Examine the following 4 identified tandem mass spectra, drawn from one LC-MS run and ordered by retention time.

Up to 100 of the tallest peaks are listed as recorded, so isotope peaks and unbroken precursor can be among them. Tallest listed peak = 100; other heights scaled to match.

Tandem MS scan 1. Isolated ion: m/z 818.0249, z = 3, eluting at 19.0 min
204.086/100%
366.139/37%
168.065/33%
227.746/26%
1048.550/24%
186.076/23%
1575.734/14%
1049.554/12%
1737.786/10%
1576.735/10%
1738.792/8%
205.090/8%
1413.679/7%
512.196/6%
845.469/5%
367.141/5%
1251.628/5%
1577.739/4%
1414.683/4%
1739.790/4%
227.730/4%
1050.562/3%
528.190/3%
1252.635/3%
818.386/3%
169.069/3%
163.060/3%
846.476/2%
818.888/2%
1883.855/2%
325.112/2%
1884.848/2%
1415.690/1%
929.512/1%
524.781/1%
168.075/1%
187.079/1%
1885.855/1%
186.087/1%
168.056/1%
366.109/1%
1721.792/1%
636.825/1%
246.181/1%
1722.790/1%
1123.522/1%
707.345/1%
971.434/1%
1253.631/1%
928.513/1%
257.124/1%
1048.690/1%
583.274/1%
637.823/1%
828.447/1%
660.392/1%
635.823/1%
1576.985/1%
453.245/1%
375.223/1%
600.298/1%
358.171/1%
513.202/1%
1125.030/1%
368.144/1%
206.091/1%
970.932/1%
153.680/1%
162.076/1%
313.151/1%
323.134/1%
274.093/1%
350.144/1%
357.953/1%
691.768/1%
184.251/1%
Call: AN[+1606.5867]ATIEVK 90%
Marked peaks:
168.065,ox HexNAc-2H2O
168.075,b2-H2O
169.069,ox HexNAc-2H2O iso1
186.076,ox HexNAc-H2O
186.087,b2
187.079,ox HexNAc-H2O iso1
204.086,ox HexNAc
205.090,ox HexNAc iso1
206.091,ox HexNAc iso2
246.181,y2
366.139,ox HexHexNAc
367.141,ox HexHexNAc iso1
368.144,ox HexHexNAc iso2
512.196,ox HexHexNAcFuc
513.202,ox HexHexNAcFuc iso1
524.781,Y1++
528.190,ox Hex2HexNAc
707.345,Y3++
845.469,Y0
846.476,Y0 iso1
1048.550,Y1
1049.554,Y1 iso1
1050.562,Y1 iso2
1251.628,Y2
1252.635,Y2 iso1
1253.631,Y2 iso2
1413.679,Y3
1414.683,Y3 iso1
1415.690,Y3 iso2
1575.734,Y4
1576.735,Y4 iso1
1577.739,Y4 iso2
1737.786,Y5
1738.792,Y5 iso1
1739.790,Y5 iso2

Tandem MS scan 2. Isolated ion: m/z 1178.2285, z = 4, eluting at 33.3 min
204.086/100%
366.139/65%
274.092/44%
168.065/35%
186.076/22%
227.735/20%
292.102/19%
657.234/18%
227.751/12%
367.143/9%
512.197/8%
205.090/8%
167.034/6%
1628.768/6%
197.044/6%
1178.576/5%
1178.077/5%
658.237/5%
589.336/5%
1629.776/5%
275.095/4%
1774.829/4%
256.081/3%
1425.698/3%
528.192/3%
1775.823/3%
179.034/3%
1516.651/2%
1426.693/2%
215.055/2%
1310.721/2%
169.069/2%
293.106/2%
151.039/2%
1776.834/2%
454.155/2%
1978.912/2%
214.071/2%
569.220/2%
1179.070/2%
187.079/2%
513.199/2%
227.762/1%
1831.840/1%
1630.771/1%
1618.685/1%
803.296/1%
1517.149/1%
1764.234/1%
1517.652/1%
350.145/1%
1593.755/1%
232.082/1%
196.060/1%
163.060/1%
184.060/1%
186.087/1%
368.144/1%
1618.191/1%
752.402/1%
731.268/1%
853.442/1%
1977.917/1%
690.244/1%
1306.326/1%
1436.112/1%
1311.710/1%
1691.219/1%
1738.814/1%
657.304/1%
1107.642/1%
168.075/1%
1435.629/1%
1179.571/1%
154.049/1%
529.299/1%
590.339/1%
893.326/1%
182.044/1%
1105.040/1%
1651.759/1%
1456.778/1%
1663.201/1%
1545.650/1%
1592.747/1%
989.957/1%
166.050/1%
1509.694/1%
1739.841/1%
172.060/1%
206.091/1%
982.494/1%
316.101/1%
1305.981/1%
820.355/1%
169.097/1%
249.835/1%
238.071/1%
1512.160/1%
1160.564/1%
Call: N[+3284.1741]ESLETYPLTMK 90%
Marked peaks:
168.065,ox HexNAc-2H2O
169.069,ox HexNAc-2H2O iso1
186.076,ox HexNAc-H2O
187.079,ox HexNAc-H2O iso1
204.086,ox HexNAc
205.090,ox HexNAc iso1
206.091,ox HexNAc iso2
274.092,ox NeuAc-H2O
275.095,ox NeuAc-H2O iso1
292.102,ox NeuAc
293.106,ox NeuAc iso1
366.139,ox HexHexNAc
367.143,ox HexHexNAc iso1
368.144,ox HexHexNAc iso2
512.197,ox HexHexNAcFuc
513.199,ox HexHexNAcFuc iso1
528.192,ox Hex2HexNAc
589.336,y5
590.339,y5 iso1
657.234,ox HexHexNAcNeuAc
658.237,ox HexHexNAcNeuAc iso1
752.402,y6
853.442,y7
1425.698,Y0
1426.693,Y0 iso1
1628.768,Y1
1629.776,Y1 iso1
1630.771,Y1 iso2
1774.829,Y1+Fuc
1775.823,Y1+Fuc iso1
1776.834,Y1+Fuc iso2
1831.840,Y2
1977.917,Y2+Fuc
1978.912,Y2+Fuc iso1

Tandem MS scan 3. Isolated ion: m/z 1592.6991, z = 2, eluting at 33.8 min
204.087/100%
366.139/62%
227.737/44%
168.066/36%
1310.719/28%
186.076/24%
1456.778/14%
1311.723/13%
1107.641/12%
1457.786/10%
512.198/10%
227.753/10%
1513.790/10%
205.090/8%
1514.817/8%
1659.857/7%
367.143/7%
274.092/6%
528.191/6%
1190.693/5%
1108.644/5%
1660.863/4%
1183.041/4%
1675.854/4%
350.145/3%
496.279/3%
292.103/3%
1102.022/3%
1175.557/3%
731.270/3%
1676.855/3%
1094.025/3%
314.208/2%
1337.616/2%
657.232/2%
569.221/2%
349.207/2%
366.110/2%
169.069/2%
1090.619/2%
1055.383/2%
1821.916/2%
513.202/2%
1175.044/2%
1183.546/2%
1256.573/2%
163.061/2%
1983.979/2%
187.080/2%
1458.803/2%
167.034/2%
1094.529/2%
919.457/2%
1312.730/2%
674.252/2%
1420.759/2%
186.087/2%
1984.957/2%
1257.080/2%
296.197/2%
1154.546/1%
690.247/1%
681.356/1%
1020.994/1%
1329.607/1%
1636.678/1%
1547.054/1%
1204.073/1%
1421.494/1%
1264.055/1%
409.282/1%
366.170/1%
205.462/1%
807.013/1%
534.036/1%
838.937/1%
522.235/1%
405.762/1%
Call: VLTLANFTTK carrying about 2077 Da of N-glycan of unsettled composition 90%
Marked peaks:
168.066,ox HexNAc-2H2O
169.069,ox HexNAc-2H2O iso1
186.076,ox HexNAc-H2O
186.087,int AN
187.080,ox HexNAc-H2O iso1
204.087,ox HexNAc
205.090,ox HexNAc iso1
296.197,b3-H2O
314.208,b3
349.207,y3
366.139,ox HexHexNAc
367.143,ox HexHexNAc iso1
409.282,b4-H2O
496.279,y4
512.198,ox HexHexNAcFuc
513.202,ox HexHexNAcFuc iso1
528.191,ox Hex2HexNAc
681.356,y6
919.457,Y4++
1107.641,Y0
1108.644,Y0 iso1
1310.719,Y1
1311.723,Y1 iso1
1312.730,Y1 iso2
1456.778,Y1+Fuc
1457.786,Y1+Fuc iso1
1513.790,Y2
1659.857,Y2+Fuc
1660.863,Y2+Fuc iso1
1675.854,Y3
1676.855,Y3 iso1

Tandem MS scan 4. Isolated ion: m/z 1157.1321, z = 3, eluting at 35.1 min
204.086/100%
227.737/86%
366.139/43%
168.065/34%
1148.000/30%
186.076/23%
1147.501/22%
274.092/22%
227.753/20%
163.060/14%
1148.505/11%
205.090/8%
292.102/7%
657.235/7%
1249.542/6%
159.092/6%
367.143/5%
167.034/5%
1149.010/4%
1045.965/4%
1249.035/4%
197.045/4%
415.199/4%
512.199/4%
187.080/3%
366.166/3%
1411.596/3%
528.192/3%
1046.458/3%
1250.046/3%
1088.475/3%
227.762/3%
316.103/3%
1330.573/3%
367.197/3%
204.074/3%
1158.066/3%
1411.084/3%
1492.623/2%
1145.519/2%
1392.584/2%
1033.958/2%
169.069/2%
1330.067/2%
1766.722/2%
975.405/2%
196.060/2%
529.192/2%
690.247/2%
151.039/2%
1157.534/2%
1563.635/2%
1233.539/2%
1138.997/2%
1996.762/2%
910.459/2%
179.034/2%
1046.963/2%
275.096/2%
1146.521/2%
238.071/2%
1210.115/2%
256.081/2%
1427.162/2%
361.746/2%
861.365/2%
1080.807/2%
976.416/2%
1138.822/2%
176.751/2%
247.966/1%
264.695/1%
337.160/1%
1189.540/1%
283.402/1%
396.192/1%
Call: LDWLGNC[+57.0215]SGLNDESYGYK, glycosylated (about 1378 Da of glycan, composition uncertain) 90%
Marked peaks:
159.092,Imm-W
168.065,ox HexNAc-2H2O
169.069,ox HexNAc-2H2O iso1
186.076,ox HexNAc-H2O
187.080,ox HexNAc-H2O iso1
204.086,ox HexNAc
205.090,ox HexNAc iso1
366.139,ox HexHexNAc
367.143,ox HexHexNAc iso1
367.197,y3
415.199,b3
528.192,ox Hex2HexNAc
529.192,ox Hex2HexNAc iso1
861.365,y7
975.405,y8
976.416,y8 iso1
1045.965,Y0++
1046.458,Y0++ iso1
1046.963,Y0++ iso2
1088.475,y9
1145.519,y10
1146.521,y10 iso1
1147.501,Y1++
1148.000,Y1++ iso1
1148.505,Y1++ iso2
1149.010,Y1++ iso3
1249.035,Y2++
1249.542,Y2++ iso1
1250.046,Y2++ iso2
1330.067,Y3++
1330.573,Y3++ iso1
1392.584,y12
1411.084,Y4++
1411.596,Y4++ iso1
1563.635,y14

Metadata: Cleavage enzyme: trypsin. The method of fragmentation was HCD.